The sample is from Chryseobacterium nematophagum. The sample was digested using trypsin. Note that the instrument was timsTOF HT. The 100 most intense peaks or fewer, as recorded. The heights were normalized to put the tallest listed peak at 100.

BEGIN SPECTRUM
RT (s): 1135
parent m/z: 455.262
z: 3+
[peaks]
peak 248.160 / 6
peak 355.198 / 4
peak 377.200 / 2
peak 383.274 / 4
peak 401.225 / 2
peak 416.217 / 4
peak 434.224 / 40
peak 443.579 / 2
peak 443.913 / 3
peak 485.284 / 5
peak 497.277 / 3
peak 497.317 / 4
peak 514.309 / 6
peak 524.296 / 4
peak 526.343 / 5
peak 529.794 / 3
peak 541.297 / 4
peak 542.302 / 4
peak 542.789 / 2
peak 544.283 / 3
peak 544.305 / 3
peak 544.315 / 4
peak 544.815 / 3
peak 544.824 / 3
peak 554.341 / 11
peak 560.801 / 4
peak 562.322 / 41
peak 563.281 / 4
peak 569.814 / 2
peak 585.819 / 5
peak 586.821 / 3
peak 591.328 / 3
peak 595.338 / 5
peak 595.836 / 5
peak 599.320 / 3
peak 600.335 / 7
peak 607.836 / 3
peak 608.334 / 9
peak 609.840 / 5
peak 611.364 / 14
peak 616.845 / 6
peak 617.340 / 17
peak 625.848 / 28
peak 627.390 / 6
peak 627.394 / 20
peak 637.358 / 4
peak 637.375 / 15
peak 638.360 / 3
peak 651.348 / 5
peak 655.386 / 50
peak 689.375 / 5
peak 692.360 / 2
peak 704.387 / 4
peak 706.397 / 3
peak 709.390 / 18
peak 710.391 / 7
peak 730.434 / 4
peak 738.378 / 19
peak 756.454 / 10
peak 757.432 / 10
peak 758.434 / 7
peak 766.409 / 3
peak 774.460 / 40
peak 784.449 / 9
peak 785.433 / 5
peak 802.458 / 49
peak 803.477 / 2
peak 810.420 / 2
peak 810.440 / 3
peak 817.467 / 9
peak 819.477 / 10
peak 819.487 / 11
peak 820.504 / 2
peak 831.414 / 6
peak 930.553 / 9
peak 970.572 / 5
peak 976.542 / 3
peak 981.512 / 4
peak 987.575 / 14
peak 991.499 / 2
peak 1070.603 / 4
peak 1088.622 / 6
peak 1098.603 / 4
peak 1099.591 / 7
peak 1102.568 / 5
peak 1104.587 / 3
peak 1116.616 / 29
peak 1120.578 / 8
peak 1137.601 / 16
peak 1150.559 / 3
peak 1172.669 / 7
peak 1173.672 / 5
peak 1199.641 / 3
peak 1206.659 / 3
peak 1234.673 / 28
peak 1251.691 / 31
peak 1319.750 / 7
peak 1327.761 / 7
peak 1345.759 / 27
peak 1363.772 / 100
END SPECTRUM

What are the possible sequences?
LLRNGTFKGETK (confidence 0.99)

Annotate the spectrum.
248.160 y2, 377.200 y3, 434.224 y4, 562.322 y5, 709.390 y6, 355.198 y6^2, 810.440 y7, 1137.601 y10, 625.848 y11^2, 383.274 b3, 497.317 b4, 554.341 b5, 655.386 b6, 802.458 b7, 930.553 b8, 987.575 b9, 1116.616 b10, 416.217 y4-18, 544.305 y5-18, 692.360 y6-17, 1120.578 y10-17, 616.845 y11-18^2, 617.340 y11-17^2, 637.375 b6-18, 784.449 b7-18, 785.433 b7-17, 485.284 b9-18^2, 1098.603 b10-18, 1099.591 b10-17, 1199.641 b11-18, 600.335 b11-18^2, 526.343 a5, 627.394 a6, 774.460 a7, 1088.622 a10, 1363.772 parent, 710.391 y6 iso1

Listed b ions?
b3, b4, b5, b6, b7, b8, b9 and b10.